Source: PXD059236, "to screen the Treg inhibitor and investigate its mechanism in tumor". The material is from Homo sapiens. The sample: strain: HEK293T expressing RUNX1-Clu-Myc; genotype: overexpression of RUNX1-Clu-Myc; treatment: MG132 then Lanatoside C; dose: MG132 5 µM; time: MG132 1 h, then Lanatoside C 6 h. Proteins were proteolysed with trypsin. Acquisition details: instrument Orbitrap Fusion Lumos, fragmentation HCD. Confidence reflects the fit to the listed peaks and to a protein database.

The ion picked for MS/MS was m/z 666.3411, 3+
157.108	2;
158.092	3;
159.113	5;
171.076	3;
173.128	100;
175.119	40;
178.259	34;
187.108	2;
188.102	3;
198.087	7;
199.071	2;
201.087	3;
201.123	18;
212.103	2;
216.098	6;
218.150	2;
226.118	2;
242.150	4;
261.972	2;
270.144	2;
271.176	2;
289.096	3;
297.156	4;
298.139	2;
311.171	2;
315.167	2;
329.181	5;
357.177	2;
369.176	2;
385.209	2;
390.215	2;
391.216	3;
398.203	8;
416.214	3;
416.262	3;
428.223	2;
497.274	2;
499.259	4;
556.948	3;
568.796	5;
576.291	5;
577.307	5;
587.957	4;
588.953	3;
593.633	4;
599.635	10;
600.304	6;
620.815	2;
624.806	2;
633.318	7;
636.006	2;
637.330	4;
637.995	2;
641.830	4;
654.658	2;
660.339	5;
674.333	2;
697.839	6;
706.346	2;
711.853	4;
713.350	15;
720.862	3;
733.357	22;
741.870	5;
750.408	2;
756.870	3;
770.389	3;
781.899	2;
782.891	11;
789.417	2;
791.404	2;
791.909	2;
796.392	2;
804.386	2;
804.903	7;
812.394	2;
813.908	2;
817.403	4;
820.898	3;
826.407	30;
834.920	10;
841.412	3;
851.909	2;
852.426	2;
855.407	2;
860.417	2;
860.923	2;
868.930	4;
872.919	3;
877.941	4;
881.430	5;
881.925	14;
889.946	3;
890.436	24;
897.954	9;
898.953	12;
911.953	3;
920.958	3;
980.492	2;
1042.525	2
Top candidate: SLQSVAEERAGRHC(cam)GALR, probability 99%
Formula: C80H137N31O27S
Calculated monoisotopic mass: 1996.0021 Da
Precursor mass error: -0.3 ppm
Explained intensity: 65%
Bonds covered: 14 of 17
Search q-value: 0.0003
From protein: Large ribosomal subunit protein eL15 (RPL15, P61313)
Position in protein: 97-114
Fragment assignments: y1-H2O at 157.108 | y1-NH3 at 158.092 | internal-SV-CO at 159.113 | a2 at 173.128 | y1 at 175.119 | internal-SV at 187.108 | internal-QS-CO at 188.102 | internal-QS-H2O at 198.087 | internal-AE at 201.087 | b2 at 201.123 | internal-QS at 216.098 | internal-LQ at 242.150 | y2-NH3 at 271.176 | internal-C(cam)GA at 289.096 | internal-QSV-H2O at 297.156 | b3-H2O at 311.171 | internal-QSV at 315.167 | b3 at 329.181 | y6++ at 357.177 | b4-H2O at 398.203 | b4 at 416.214 | y4 at 416.262 | b5-H2O at 497.274 | y9++ at 499.259 | y15+++ at 556.948 | y10-NH3++ at 568.796 | y5 at 576.291 | y10++ at 577.307 | y16+++ at 599.635 | y11-NH3++ at 633.318 | y17+++ at 637.330 | y11++ at 641.830 | precursor-H2O+++ at 660.339 | y12-NH3++ at 697.839 | y12++ at 706.346 | y6 at 713.350 | y13-NH3++ at 733.357 | y13++ at 741.870 | y14-NH3++ at 782.891 | y14++ at 791.404 | y14++ isotope at 791.909 | y15++ at 834.920 | y7-NH3 at 852.426 | b16++ at 855.407 | y16-H2O++ at 889.946 | y16-NH3++ at 890.436 | y16++ at 898.953 | b17++ at 911.953 | y9-NH3 at 980.492